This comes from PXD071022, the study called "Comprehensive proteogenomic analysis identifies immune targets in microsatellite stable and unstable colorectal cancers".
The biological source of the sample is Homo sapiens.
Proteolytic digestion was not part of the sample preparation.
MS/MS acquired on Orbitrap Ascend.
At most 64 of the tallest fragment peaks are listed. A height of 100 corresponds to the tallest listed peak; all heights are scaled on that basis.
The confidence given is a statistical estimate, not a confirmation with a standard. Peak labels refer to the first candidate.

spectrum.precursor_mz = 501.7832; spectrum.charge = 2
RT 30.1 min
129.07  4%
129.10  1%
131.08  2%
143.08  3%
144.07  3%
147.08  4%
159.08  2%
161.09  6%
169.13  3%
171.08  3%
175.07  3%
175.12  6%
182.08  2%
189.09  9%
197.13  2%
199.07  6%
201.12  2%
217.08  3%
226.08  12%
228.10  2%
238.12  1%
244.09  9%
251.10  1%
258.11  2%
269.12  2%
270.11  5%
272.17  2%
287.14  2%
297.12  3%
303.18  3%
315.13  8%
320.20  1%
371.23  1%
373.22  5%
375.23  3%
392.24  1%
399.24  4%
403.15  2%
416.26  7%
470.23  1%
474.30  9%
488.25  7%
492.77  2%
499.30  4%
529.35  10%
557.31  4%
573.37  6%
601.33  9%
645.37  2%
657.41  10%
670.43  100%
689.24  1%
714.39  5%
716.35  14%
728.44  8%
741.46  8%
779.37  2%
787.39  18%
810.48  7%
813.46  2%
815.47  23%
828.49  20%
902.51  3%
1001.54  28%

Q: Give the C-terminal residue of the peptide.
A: Arginine, symbol R.

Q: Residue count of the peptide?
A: 10 residues.

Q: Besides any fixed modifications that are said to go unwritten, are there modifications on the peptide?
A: No, there is none to report.

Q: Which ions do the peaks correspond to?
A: 175.12 is y1; 375.23 is y3; 474.30 is y4; 573.37 is y5; 670.43 is y6; 741.46 is y7; 371.23 is y7^2; 828.49 is y8; 175.07 is b2; 810.48 is y8-H2O; 244.09 is b3-H2O; 315.13 is b4-H2O; 147.08 is a2; 131.08 is SA-CO internal; 159.08 is SA internal; 169.13 is PV-CO internal; 197.13 is PV internal; 201.12 is VT internal

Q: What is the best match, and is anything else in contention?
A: SSSAPVVVTR
Match confidence: firm
Not ruled out: nothing close
Looks chimeric with: DTADLDTPR [z=2] - 217.08 is b2; 272.17 is y2; 373.22 is y3; 403.15 is b4; 488.25 is y4; 601.33 is y5; 716.35 is y6; 787.39 is y7